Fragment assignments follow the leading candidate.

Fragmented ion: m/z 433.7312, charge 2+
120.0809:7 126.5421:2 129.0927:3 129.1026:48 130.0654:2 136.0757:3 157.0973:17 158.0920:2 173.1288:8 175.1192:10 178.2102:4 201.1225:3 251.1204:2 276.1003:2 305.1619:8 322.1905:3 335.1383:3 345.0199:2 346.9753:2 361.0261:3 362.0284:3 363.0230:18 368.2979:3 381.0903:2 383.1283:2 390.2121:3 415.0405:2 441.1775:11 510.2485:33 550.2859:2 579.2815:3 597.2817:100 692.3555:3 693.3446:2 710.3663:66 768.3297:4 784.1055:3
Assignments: y1 at 175.1192, y2 at 322.1905, y4 at 510.2485, y5 at 597.2817, y6 at 710.3663, b2 at 157.0973, y1-17 at 158.0920, y2-17 at 305.1619, y6-17 at 693.3446, a2 at 129.1026, internal LS-28 at 173.1288, internal LS at 201.1225, internal SGM at 276.1003, immonium F at 120.0809
Matches: {"GVLSGMFR": 0.98}
PTMs: none
Monoisotopic mass: 865.4480 Da
Share of listed intensity explained: 79%
Cleavages seen: 5 of 7
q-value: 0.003

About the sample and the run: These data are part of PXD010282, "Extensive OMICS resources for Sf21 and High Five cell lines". Species listed for the study: Spodoptera frugiperda and Trichoplusia ni. Sample conditions: strain: High Five; material: cells; extract: tryptic peptides, high pH reversed-phase prefractionated; method: MaxQuant Andromeda peak list, HCD FTMS. Cleaved with trypsin. Fragment m/z values are singly charged equivalents where a charge could be assigned, and as recorded otherwise.